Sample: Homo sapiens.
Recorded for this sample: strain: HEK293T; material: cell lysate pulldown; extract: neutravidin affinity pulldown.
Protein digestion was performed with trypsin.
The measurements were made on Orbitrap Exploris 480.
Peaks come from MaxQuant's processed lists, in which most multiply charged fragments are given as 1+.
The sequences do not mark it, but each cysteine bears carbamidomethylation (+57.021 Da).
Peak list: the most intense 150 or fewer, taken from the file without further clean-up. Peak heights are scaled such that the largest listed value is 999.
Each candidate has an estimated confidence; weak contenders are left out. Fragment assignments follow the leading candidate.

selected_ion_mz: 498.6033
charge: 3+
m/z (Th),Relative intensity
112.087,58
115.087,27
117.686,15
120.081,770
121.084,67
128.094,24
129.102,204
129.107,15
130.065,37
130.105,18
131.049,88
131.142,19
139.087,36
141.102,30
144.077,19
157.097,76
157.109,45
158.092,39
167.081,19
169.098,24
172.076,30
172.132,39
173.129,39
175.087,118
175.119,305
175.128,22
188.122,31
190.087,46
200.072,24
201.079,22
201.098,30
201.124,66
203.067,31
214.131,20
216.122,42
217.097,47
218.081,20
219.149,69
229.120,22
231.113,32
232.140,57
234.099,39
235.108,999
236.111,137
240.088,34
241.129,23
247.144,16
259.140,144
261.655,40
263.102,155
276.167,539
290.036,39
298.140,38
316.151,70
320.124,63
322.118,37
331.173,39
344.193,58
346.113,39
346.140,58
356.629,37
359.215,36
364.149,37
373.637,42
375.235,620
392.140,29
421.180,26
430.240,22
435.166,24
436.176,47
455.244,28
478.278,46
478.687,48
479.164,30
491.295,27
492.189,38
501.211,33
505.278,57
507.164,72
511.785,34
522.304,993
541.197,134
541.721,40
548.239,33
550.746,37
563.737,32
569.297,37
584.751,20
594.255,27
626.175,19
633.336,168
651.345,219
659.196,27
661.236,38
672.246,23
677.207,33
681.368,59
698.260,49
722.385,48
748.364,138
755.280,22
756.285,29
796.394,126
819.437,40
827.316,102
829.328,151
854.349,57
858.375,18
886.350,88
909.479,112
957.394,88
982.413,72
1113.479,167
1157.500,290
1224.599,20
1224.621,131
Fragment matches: y1 +R 175.119, y4 +KTS 491.295, y5 +W[Trp->Kynurenin] 681.368, y6 +D 796.394, y7 +L 909.479, y7++ 455.244, y8++ +I 511.785, y9++ +D 569.297, y10 +S 1224.621, b2 +GV 157.097, y1-H2O 157.109, y1-NH3 158.092, b2-H2O 139.087, b12-H2O++ 651.345, a2 129.102, Imm-R-NH3 112.087, a2 iso1 130.105
Ranking:
* GVISDILDW[Trp->Kynurenin]KTSR, toss-up, 40%